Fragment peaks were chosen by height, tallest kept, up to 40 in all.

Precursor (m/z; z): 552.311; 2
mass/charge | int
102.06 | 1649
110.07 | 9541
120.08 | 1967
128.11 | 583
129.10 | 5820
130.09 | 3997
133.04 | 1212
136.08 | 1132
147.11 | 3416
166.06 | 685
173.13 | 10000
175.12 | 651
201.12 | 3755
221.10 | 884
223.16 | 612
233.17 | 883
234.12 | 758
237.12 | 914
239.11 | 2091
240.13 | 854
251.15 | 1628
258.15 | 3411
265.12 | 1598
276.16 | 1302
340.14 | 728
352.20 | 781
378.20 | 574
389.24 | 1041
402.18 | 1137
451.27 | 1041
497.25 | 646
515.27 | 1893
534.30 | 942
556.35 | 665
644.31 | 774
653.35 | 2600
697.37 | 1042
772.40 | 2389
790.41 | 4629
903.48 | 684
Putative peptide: SLIHTYLEK
Posterior probability: 0.99
Mods: none; Monoisotopic mass: 1102.6023 Da; Explained intensity: 86%; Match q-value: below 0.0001; Precursor neutral mass: 1102.607 Da
What each peak is: [(102.06, "Imm-E"), (110.07, "Imm-H"), (129.10, "y1-H2O+"), (130.09, "y1-NH3+"), (136.08, "Imm-Y"), (147.11, "y1+"), (173.13, "a2+"), (201.12, "b2+"), (221.10, "internal HT-H2O"), (223.16, "internal IH-CO"), (237.12, "internal TY-CO"), (239.11, "internal HT"), (251.15, "internal IH"), (258.15, "y2-H2O+"), (265.12, "internal TY"), (276.16, "y2+"), (352.20, "internal IHT"), (378.20, "internal TYL"), (389.24, "y3+"), (402.18, "internal HTY"), (451.27, "b4+"), (515.27, "internal IHTY"), (534.30, "b5-H2O+"), (653.35, "y5+"), (697.37, "b6-H2O+"), (772.40, "y6-H2O+"), (790.41, "y6+")]

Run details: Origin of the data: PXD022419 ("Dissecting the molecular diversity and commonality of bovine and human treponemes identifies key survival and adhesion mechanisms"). Sample conditions: material: cell pellet. Proteolysis: trypsin. Note that the instrument was Q Exactive.